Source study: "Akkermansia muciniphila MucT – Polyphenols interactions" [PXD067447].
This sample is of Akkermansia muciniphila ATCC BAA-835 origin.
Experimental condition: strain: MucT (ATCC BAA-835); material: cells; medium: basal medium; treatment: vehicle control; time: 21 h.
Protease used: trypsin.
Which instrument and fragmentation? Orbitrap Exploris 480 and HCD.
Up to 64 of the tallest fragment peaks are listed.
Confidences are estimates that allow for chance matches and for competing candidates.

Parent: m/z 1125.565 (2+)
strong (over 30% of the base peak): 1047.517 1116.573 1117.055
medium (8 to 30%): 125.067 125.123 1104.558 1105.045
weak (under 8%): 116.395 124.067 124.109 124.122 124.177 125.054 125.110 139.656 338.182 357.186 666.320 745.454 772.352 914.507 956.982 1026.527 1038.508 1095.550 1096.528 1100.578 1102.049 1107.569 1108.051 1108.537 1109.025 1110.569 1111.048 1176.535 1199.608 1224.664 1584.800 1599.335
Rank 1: RAEQASELASRQKEQAEYR (90%)
Chemical formula: C92H152N32O34
Theoretical neutral mass: 2249.1149 Da
Share of listed intensity explained: 59%
From protein: Uncharacterized protein (Amuc_1230, B2URH0)
Location: 162-180
Peak identities: 338.18 -> y2, 357.19 -> b3, 666.32 -> y5, 772.35 -> b7, 956.98 -> b17 2+, 1038.51 -> b18 2+, 1047.52 -> y18 2+, 1116.57 -> parent-H2O 2+, 1117.06 -> parent-NH3 2+, 1199.61 -> b11, 1584.80 -> b14